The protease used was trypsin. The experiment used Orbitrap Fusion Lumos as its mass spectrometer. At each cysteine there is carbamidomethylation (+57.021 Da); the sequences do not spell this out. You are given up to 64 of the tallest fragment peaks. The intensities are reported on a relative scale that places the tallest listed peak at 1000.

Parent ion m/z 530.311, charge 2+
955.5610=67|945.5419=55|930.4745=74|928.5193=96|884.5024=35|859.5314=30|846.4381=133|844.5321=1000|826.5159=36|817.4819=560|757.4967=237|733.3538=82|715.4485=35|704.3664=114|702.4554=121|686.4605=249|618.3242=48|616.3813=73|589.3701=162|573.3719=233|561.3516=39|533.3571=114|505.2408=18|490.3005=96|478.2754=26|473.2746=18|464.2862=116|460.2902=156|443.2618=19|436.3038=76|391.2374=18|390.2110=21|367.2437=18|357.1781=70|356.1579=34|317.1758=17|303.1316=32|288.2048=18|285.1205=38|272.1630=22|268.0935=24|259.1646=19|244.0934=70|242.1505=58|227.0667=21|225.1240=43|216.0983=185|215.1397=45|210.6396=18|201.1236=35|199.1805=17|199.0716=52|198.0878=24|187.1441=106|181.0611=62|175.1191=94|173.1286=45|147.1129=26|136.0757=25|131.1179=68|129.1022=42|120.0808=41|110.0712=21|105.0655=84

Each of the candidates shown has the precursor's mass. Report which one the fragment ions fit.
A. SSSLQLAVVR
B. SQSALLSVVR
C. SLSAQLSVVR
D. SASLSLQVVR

(B)

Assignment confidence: near certain
Assigned peaks: y1 = 175.1191, y4 = 460.2902, y5 = 573.3719, y6 = 686.4605, y7 = 757.4967, y8 = 844.5321, b2 = 216.0983, b3 = 303.1316, y4-17 = 443.2618, y8-18 = 826.5159, y9-17 = 955.5610, b2-18 = 198.0878, b2-17 = 199.0716, b3-18 = 285.1205, b4-18 = 356.1579, internal-LS-28 = 173.1286, internal-LS = 201.1236, internal-SAL = 272.1630
Probably co-isolated: LQDIVTTLR/2 at m/z 529.81, with b2 = 242.1505, y2 = 288.2048, b3 = 357.1781, y4 = 490.3005, y5 = 589.3701, y6 = 702.4554, y7 = 817.4819, y8 = 945.5419